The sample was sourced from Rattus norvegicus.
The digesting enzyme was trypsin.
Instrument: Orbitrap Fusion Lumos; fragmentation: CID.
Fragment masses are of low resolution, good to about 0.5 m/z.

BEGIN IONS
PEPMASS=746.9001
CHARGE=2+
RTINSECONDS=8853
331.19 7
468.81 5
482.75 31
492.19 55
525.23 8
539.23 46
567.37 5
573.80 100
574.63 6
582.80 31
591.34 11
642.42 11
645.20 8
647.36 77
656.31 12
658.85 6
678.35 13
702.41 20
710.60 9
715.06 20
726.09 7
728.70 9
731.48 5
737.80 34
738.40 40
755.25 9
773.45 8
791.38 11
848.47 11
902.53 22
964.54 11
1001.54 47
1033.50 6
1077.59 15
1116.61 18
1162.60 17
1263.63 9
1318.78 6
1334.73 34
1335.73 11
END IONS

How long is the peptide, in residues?
Peptide length = 12 residues.

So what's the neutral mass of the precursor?
With 1.00728 as the proton mass, (m/z − 1.00728) × 2 = 1491.786 Da.

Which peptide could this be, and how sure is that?
[TMT6plex]-FDVSIGGQEVGR [very strong, 99%]

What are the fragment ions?
y(3): 331.19
y(6): 645.20
y(7): 702.41
y(9): 902.53
y(10): 1001.54
y(11): 1116.61
b(2): 492.19
b(3): 591.34
b(4): 678.35
b(5): 791.38
b(6): 848.47
b(8): 1033.50
b(9): 1162.60
b(11): 1318.78
b(5)-H2O: 773.45
precursor-H2O++: 737.80

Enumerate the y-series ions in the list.
y3, y6, y7, y9, y10 and y11.

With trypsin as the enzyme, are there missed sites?
Zero missed sites.

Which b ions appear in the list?
b2, b3, b4, b5, b6, b8, b9 and b11.

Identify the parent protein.
Peptidyl-prolyl cis-trans isomerase (Ppih, A0A8I5Y5S4), residues 15 to 26.